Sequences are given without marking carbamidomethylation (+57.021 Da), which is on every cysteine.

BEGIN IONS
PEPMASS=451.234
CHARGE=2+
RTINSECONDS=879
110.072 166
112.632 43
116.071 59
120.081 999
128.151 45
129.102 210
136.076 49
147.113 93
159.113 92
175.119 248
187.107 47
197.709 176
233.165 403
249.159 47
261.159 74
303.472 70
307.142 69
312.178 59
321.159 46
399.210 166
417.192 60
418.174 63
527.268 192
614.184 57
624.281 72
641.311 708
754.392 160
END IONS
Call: FLNQSHR (confident, 99%)
Mods: none
Matched intensity: 74%
Organism: Homo sapiens
Measured neutral mass: 900.453 Da
Peak assignments: [(110.072, "Imm-H"), (120.081, "Imm-F"), (175.119, "y1"), (233.165, "a2"), (261.159, "b2"), (312.178, "y2"), (321.159, "y5²⁺"), (399.210, "y3"), (527.268, "y4"), (624.281, "y5-NH3"), (641.311, "y5"), (754.392, "y6")]

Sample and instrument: The biological material was derived from Homo sapiens. Sample details: material: sputum. The digestion used trypsin. The instrument used was Q Exactive HF.